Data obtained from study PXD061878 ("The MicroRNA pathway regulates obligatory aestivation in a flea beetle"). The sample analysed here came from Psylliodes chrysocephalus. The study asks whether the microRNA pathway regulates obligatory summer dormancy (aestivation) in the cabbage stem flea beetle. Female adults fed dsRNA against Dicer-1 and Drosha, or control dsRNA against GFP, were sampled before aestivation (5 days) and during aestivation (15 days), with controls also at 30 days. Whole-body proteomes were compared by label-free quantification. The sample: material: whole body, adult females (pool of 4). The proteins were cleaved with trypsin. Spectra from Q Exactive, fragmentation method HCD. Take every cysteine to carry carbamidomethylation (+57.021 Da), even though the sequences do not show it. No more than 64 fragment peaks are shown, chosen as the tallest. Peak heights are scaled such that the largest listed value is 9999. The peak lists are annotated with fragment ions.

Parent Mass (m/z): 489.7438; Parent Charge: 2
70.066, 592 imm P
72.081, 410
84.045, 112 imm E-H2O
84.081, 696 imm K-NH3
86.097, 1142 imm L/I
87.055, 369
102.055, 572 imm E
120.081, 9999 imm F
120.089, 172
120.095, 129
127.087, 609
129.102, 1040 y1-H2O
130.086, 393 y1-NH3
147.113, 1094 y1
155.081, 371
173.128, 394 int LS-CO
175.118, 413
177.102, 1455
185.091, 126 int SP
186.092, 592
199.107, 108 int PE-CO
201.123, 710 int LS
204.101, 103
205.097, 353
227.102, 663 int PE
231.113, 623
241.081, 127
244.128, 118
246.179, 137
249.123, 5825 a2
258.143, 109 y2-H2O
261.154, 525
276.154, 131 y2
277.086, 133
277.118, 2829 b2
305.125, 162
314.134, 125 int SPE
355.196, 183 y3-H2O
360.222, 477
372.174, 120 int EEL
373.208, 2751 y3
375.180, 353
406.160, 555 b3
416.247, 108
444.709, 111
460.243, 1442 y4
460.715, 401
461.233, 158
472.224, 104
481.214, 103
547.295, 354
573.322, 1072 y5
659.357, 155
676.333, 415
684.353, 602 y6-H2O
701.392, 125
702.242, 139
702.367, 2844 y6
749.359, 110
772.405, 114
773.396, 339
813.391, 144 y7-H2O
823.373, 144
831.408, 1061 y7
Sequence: FEELSPEK [almost certain, 99%]
Modifications: none | Error: +2.5 ppm | Backbone bonds with an ion: 7 of 7 | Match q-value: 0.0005 | Protein match: T-complex protein 1 subunit epsilon (PSYICH_LOCUS14974, A0A9P0GH00) | Neutral mass: 977.473 Da | Stretches of unproven order: none